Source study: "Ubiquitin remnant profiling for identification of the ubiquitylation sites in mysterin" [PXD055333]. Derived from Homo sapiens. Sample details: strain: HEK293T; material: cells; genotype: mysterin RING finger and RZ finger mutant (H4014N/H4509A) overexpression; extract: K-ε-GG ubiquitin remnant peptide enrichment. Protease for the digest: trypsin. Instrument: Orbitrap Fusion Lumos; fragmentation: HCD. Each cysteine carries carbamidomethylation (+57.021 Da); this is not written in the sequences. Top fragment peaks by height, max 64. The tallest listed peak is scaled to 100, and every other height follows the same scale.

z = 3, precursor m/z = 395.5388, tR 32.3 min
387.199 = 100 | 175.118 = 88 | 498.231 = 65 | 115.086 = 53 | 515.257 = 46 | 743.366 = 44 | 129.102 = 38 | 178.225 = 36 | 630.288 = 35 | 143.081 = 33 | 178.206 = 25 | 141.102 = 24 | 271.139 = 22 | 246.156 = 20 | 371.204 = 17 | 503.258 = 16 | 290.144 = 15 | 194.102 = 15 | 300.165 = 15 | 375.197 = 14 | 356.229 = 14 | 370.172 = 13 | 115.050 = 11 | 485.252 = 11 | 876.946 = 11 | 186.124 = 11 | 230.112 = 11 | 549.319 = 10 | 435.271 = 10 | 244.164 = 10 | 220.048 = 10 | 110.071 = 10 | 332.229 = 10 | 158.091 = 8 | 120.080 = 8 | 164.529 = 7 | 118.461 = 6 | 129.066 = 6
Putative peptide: AAGK(gg)LDQPDR (99%)
PTMs: a diglycine remnant of ubiquitin on K4
Formula: C48H81N17O18
Precursor error: +0.0 ppm
Share of listed intensity explained: 63%
Backbone bonds with an ion: 7 of 9
From protein: General transcription factor 3C polypeptide 1 (GTF3C1, Q12789)
Position in protein: 1532-1541
Organism: Homo sapiens
Precursor neutral mass: 1183.595 Da
Fragment ions:
* 387.20 = y3
* 175.12 = y1
* 498.23 = y4-17
* 115.09 = a2
* 515.26 = y4
* 743.37 = y6
* 630.29 = y5
* 143.08 = b2
* 371.20 = int. AGK(gg)
* 290.14 = y2
* 194.10 = y3^2
* 300.17 = int. GK(gg)
* 356.23 = int. K(gg)L
* 370.17 = y3-17
* 158.09 = y1-17
* 129.07 = int. AG